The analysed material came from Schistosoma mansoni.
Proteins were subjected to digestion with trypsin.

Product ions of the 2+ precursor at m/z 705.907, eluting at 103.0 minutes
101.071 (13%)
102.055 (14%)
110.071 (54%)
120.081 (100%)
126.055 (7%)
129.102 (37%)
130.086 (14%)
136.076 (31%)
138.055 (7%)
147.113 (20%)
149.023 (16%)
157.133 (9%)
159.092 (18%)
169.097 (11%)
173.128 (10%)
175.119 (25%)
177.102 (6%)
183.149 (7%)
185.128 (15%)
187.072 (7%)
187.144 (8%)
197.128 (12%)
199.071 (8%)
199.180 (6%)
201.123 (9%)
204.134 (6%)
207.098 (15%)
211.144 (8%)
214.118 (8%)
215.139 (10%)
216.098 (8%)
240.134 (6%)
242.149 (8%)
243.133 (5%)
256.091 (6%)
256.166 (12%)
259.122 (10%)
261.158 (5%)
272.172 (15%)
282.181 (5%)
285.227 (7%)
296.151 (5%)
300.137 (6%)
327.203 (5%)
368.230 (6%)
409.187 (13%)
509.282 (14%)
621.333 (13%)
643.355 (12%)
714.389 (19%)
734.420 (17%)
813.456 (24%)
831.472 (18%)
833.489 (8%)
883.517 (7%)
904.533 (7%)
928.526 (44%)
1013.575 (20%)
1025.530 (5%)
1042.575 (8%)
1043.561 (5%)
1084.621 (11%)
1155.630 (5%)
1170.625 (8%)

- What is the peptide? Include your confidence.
  LAAAASLVASGLNPR
Conf.: 99%
Other contenders: n/a

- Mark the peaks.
  y1 175.119
y2 272.172
y6 643.355
y7 714.389
y8 813.456
y10 1013.575
y11 1084.621
b2 185.128
b3 256.166
b4 327.203
a2 157.133
Likely interfering peptide: FGEESPYHQNPPLSVYPR (3+, m/z 706.34): y5 621.333, y6 734.420, y7 831.472, y8 928.526, y10 1170.625